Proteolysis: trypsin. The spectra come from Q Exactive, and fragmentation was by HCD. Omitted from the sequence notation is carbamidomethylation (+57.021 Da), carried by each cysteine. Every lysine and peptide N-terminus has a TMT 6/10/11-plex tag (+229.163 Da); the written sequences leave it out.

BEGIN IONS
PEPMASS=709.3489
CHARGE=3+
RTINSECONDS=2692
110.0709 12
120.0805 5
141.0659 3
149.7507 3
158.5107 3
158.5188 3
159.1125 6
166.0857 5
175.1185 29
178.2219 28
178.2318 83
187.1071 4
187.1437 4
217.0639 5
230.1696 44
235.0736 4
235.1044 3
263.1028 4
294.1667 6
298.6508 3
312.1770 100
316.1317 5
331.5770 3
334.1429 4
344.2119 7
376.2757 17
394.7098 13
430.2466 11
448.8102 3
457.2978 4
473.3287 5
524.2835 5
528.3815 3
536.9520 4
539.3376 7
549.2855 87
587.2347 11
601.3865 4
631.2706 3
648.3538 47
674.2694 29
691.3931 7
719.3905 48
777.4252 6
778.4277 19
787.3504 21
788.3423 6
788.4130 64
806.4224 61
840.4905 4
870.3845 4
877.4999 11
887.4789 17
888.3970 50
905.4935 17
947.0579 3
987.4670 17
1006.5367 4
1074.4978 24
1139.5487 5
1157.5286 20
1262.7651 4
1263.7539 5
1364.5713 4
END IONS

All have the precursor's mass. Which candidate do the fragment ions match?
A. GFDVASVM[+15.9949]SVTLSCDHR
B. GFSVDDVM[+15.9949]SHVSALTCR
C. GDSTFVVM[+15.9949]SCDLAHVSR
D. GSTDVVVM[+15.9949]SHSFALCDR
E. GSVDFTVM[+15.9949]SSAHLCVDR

Answer: A
Matches (b and y ions) = 14 for A, 3 for B, 1 for C, 1 for D and 1 for E.

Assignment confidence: 0.90
Marked peaks: 175.1185 [y1], 312.1770 [y2], 587.2347 [y4], 674.2694 [y5], 787.3504 [y6], 888.3970 [y7], 987.4670 [y8], 1074.4978 [y9], 549.2855 [b3], 648.3538 [b4], 719.3905 [b5], 806.4224 [b6], 905.4935 [b7], 1139.5487 [b9], 294.1667 [y2-H2O], 870.3845 [y7-H2O], 1157.5286 [y10-CH4SO], 788.4130 [b6-H2O], 887.4789 [b7-H2O], 691.3931 [a5], 778.4277 [a6], 877.4999 [a7], 159.1125 [SV-CO internal], 187.1071 [SV internal], 217.0639 [M[+15.9949]S-H2O internal], 235.0736 [M[+15.9949]S internal], 263.1028 [FD internal], 316.1317 [SVM[+15.9949]-H2O internal], 334.1429 [SVM[+15.9949] internal], 110.0709 [Imm-H], 120.0805 [Imm-F], 230.1696 [tag ion]